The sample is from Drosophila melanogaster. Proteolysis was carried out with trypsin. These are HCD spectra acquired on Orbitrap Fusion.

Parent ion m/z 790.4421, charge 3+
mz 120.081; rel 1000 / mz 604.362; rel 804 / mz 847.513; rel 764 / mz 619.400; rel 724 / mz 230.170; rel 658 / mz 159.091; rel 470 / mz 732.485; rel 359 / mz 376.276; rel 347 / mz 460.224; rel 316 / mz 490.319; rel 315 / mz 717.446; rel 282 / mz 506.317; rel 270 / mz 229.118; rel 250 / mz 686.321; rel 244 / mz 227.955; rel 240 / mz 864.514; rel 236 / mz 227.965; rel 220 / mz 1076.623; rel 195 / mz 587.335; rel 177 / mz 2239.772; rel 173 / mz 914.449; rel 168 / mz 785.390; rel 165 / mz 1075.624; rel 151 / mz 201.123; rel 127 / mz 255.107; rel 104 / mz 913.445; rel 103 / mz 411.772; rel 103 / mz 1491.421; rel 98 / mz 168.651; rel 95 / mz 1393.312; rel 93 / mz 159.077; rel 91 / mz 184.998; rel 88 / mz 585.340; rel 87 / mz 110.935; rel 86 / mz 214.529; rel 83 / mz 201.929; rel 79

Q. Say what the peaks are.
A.
mz,ion
376.28,y1
490.32,y2
604.36,y3
717.45,y4
864.51,y5
506.32,b2
619.40,b3
732.49,b4
847.51,b5
1075.62,b7
587.34,y3-NH3
159.08,int(SA)
201.12,int(ID-CO)
229.12,int(ID)
120.08,Imm-F
230.17,tag ion
1076.62,b7 M+1

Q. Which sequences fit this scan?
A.
  [+229.1629]-LYLIDLDSANGTFLNNK[+229.1629]: 99%